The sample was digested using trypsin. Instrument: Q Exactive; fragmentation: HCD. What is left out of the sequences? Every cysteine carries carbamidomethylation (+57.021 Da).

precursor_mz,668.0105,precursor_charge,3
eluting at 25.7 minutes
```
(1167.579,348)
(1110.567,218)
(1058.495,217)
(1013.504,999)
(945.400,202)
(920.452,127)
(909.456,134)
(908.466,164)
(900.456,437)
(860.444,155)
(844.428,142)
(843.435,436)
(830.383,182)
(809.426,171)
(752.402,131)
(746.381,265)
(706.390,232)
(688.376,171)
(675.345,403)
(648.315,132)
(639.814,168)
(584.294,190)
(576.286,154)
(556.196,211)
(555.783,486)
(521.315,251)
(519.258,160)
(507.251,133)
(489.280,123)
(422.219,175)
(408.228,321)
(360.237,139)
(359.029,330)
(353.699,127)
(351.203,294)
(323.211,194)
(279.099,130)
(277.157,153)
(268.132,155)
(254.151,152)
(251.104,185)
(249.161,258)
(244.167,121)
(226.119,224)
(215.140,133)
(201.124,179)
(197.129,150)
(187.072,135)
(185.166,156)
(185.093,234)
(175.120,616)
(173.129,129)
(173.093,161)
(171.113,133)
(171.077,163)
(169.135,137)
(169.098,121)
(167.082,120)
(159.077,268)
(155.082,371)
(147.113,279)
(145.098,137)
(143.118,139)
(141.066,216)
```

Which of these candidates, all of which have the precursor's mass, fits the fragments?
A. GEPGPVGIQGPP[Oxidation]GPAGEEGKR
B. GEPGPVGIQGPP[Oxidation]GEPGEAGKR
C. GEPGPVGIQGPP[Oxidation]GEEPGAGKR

Answer: A (GEPGPVGIQGPP[Oxidation]GPAGEEGKR). Matched b and y ions: 16 for A, 14 for B and 14 for C.

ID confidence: 90%
Fragment matches:
ion	m/z
internal GI-CO	143.12
internal PG	155.08
a2	159.08
internal PA	169.10
internal PV-CO	169.14
internal P[Oxidation]G	171.08
internal GI	171.11
y1	175.12
b2	187.07
internal PV	197.13
internal GPA	226.12
internal GPV	254.15
internal GPP[Oxidation]	268.13
internal PGPV	351.20
y3	360.24
internal PGPVG	408.23
y8^2	422.22
y4	489.28
y10^2	507.25
b6-H2O	519.26
y11^2	555.78
y12^2	584.29
y13-NH3^2	639.81
y6	675.35
y7	746.38
y8	843.44
y9	900.46
y19^2	908.47
y10	1013.50
y11	1110.57
y12	1167.58